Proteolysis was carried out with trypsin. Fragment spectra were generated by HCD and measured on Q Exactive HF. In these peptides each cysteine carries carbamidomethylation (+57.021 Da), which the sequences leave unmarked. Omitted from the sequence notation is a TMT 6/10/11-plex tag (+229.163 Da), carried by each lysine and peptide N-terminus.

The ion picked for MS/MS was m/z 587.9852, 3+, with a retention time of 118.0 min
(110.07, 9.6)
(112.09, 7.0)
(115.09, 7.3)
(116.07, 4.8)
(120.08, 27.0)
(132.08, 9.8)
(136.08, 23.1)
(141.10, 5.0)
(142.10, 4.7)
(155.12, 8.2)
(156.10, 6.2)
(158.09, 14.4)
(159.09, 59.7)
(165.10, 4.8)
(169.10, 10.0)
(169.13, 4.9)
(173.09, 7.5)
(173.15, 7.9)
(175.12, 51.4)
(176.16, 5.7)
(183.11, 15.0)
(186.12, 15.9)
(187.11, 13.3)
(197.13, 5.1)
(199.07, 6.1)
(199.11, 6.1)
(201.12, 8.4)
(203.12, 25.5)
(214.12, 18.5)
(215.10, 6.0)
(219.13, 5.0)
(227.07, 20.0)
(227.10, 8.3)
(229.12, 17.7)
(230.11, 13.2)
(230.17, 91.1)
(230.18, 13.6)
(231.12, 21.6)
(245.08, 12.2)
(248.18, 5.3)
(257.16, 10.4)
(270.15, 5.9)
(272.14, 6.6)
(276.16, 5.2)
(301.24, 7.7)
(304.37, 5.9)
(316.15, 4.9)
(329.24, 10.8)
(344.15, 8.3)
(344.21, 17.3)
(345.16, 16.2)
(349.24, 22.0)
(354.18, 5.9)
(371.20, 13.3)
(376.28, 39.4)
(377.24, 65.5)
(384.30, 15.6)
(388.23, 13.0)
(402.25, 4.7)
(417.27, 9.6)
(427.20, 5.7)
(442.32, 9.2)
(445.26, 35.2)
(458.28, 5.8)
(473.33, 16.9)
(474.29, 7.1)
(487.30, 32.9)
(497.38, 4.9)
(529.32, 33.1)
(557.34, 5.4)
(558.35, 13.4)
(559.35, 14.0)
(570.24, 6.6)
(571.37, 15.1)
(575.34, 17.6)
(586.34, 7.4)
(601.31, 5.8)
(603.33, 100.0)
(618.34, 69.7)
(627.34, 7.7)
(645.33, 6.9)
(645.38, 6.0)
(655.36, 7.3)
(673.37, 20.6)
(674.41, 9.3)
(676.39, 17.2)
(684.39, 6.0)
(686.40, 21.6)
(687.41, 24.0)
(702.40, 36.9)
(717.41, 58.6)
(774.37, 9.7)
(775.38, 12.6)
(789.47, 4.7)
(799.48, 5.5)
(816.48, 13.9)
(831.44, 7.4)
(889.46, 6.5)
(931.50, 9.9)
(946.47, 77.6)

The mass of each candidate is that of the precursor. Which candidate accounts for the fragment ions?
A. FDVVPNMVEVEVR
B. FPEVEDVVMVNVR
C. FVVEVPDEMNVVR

B, FPEVEDVVMVNVR. Matches among the b and y ions: 2 for A, 13 for B and 4 for C.

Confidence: secure, 99%
Peak labels:
| m/z | ion |
|---|---|
| 603.33 | b3 |
| 230.17 | tag ion |
| 946.47 | b6 |
| 618.34 | y5 |
| 377.24 | b1 |
| 717.41 | y6 |
| 175.12 | y1 |
| 702.40 | b4 |
| 487.30 | y4 |
| 120.08 | immonium F |
| 349.24 | a1 |
| 575.34 | a3 |
| 345.16 | MVN internal |
| 158.09 | y1-NH3 |
| 816.48 | y7 |
| 371.20 | y3-NH3 |
| 388.23 | y3 |
| 257.16 | y2-NH3 |
| 931.50 | y8 |
| 674.41 | a4 |
| 344.15 | VED internal |
| 831.44 | b5 |
| 474.29 | b2 |
| 112.09 | immonium R-NH3 |
| 570.24 | PEVED internal |
| 684.39 | b4-H2O |
| 601.31 | y5-NH3 |
Probable second peptide in the scan: NTIQWLENELNR (3+, m/z 586.98): y3 402.25, b2 445.26, b3 558.35, y5 645.33, b4 686.40, y6 774.37